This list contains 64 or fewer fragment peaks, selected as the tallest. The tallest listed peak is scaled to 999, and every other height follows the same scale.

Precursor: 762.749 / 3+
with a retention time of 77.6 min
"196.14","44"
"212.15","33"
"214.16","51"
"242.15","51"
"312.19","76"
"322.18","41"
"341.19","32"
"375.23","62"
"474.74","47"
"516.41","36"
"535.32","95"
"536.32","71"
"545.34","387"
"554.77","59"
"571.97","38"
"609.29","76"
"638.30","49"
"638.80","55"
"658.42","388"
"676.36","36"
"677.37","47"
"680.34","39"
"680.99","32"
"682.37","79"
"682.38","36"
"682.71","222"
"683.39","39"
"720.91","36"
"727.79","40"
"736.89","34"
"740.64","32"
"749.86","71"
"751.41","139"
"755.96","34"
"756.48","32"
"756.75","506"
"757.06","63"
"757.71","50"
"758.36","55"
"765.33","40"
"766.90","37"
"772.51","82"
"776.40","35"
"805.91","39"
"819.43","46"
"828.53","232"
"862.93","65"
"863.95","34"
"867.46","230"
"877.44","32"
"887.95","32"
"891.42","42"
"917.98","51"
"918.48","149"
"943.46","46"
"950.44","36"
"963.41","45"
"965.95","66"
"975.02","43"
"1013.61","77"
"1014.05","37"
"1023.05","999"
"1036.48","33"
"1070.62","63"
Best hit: QIPLTPHENWGGQGLLGLSIR (0.99)
Modifications: none | Chemical formula: C103H164N30O29 | Cleavages seen: 9 of 20 | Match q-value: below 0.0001 | Protein match: PDZ GRASP-type domain-containing protein (XAT740_LOCUS41765, A0A815VQ62) | Position in protein: 82-102 | Residues the ladder does not order: Q1-I2, P3-L4, P6-W10, G12-Q13, G14-L15, G17-L18, S19-R21
Annotated peaks: 1023.05 (y19++); 756.75 (precursor-H2O+++); 658.42 (y6); 545.34 (y5); 828.53 (y8); 867.46 (y16++); 535.32 (b5-H2O); 682.37 (y19+++); 1013.61 (y10); 312.19 (internal-PLT); 749.86 (b14-NH3++); 1070.62 (y11); 375.23 (y3); 242.15 (b2); 917.98 (y17++); 677.37 (y13-NH3++); 322.18 (b3-NH3); 805.91 (b15-H2O++); 1014.05 (y19-H2O++)

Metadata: Sample organism: Adineta vaga. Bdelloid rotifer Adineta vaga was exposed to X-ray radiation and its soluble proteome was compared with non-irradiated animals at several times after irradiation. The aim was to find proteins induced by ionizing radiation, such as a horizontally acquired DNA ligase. Recorded for this sample: material: whole animal soluble protein extract. The protease here was trypsin. Mass spectrometer used: timsTOF Pro.